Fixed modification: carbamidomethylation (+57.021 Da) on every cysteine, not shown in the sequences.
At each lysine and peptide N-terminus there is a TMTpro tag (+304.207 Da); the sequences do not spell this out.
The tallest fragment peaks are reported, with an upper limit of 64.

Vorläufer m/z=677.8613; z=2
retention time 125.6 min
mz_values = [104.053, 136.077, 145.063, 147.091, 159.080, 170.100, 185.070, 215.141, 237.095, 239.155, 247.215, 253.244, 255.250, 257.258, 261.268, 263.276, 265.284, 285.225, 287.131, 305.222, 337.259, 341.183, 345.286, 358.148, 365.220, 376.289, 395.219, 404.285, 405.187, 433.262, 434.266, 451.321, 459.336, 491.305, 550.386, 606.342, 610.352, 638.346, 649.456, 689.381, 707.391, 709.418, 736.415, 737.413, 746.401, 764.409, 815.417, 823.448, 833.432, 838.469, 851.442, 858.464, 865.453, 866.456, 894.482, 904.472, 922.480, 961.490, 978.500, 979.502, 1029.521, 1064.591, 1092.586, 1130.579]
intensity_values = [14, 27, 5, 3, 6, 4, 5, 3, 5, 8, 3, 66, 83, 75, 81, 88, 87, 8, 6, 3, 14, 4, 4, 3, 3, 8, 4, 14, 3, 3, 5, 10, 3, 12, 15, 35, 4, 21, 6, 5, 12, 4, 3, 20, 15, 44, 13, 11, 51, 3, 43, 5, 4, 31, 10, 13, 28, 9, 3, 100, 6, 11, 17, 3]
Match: VSDTGSAGLML
How sure: 99%
Mods: only the fixed ones | Molecular formula: C51[13C]7H100N12[15N]2O20S | Calculated mass: 1353.7135 Da | Backbone bonds with an ion: 8 of 10 | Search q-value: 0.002 | Precursor neutral mass: 1353.708 Da | Cleavage: one end was not made by the enzyme
Ion assignments: 104.053 is imm M; 376.289 is a1; 404.285 is b1; 606.342 is b3; 689.381 is b4-H2O; 707.391 is b4; 736.415 is a5; 746.401 is b5-H2O; 764.409 is b5; 823.448 is a6; 833.432 is b6-H2O; 851.442 is b6; 894.482 is a7; 904.472 is b7-H2O; 922.480 is b7; 961.490 is b8-H2O; 979.502 is b8; 1064.591 is a9; 1092.586 is b9

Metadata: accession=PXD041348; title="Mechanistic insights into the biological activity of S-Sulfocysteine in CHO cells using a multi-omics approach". Taxonomy: Cricetulus griseus. Conditions of this sample: run type: fraction series; strain: CHO-K1 GS; material: cells; extract: tryptic peptides, high pH reversed-phase fraction; fraction: fraction 2. The protease here was trypsin. The spectra were recorded on timsTOF Pro.